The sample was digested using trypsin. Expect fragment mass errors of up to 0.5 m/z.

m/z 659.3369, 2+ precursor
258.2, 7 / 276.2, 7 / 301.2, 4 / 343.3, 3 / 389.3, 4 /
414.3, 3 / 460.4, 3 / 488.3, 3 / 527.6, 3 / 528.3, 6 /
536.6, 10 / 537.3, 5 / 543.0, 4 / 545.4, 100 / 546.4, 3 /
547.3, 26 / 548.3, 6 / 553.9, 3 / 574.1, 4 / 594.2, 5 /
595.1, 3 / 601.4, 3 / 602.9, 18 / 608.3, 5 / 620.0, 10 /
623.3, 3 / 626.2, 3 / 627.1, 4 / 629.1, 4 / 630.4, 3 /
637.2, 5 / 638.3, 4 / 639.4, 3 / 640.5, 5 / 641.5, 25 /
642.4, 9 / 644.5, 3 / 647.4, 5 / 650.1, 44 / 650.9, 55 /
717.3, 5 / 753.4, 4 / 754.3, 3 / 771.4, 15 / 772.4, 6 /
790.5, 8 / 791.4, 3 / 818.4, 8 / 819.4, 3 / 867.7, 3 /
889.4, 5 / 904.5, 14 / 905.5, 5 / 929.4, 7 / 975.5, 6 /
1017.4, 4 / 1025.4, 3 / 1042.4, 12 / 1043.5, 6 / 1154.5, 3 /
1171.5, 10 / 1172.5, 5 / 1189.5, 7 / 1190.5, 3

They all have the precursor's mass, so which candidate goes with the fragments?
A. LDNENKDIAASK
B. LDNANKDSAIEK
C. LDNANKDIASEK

B
Matched b and y ions: 7 for A, 17 for B and 14 for C.

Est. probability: 0.99
Explained peaks:
y10^2 545.4
precursor-H2O^2 650.1
y5 547.3
y11^2 602.9
b7 771.4
y8 904.5
b10 1042.4
b11 1171.5
y7 790.5
y2-H2O 258.2
y2 276.2
b9 929.4
b5 528.3
y5 iso1 548.3
b10 iso1 1043.5
y9 975.5
b11 iso1 1172.5
y8 iso1 905.5
b7-H2O 753.4
y3 389.3
b4 414.3
b10-NH3 1025.4
y4 460.4
y7 iso1 791.4
b11-NH3 1154.5
b3 343.3
y9^2 488.3